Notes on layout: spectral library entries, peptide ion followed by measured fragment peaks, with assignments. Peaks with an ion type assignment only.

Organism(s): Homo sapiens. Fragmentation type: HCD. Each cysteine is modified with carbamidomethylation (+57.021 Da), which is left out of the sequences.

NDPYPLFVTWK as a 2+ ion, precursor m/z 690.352
120.081   183 [imm. F]; 129.103   98 [y1-H2O]; 136.076   133 [imm. Y]; 147.114   91 [y1];
159.091   24 [imm. W]; 183.150   45 [internal PL-CO]; 201.124   96 [internal VT]; 202.082   174 [a2];
211.144   95 [internal PL]; 213.049   24 [b2-NH3]; 230.076   175 [b2]; 233.128   539 [internal PY-CO];
261.123   269 [internal PY]; 310.104   75 [b3-NH3]; 327.129   142 [b3]; 333.192   41 [y2];
358.214   99 [internal PLF]; 434.238   142 [y3]; 445.760   172 [y7++]; 457.284   36 [internal PLFV];
533.308   34 [y4]; 558.331   39 [internal PLFVT]; 575.820   39 [y9++]; 717.393   30 [internal PYPLFV];
890.512   1000 [y7]; 1053.576   90 [y8]; 1150.630   293 [y9]
Confidence in the match: 99%

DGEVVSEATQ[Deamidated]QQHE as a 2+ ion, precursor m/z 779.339
102.056   113 [imm. E]; 110.072   39 [imm. H]; 130.051   34 [y1-H2O]; 145.061   40 [a2];
171.150   55 [internal VV-CO]; 173.056   188 [b2]; 187.072   64 [internal GE]; 187.109   16 [internal VS];
199.145   31 [internal VV]; 201.124   20 [internal EV-CO]; 217.083   24 [internal SE]; 229.119   57 [internal EV];
257.126   24 [internal QQ]; 267.110   23 [y2-H2O]; 274.105   88 [a3]; 284.089   86 [b3-H2O];
285.121   230 [y2]; 286.141   52 [internal GEV]; 288.121   21 [internal SEA]; 302.100   1000 [b3];
373.173   78 [a4]; 383.158   50 [b4-H2O]; 395.169   60 [y3-H2O]; 396.153   78 [y3-NH3];
401.168   345 [b4]; 413.180   65 [y3]; 472.243   21 [a5]; 500.237   38 [b5];
523.229   51 [y4-H2O]; 524.211   55 [y4-NH3]; 541.239   65 [y4]; 652.271   31 [y5-H2O];
670.281   64 [y5]; 771.331   93 [y6]; 824.358   31 [y7-H2O]; 842.369   120 [y7];
953.402   30 [y8-H2O]; 971.412   64 [y8]; 1040.433   57 [y9-H2O]; 1058.445   327 [y9];
1139.501   29 [y10-H2O]; 1157.513   172 [y10]; 1256.582   28 [y11]
Confidence in the match: 99%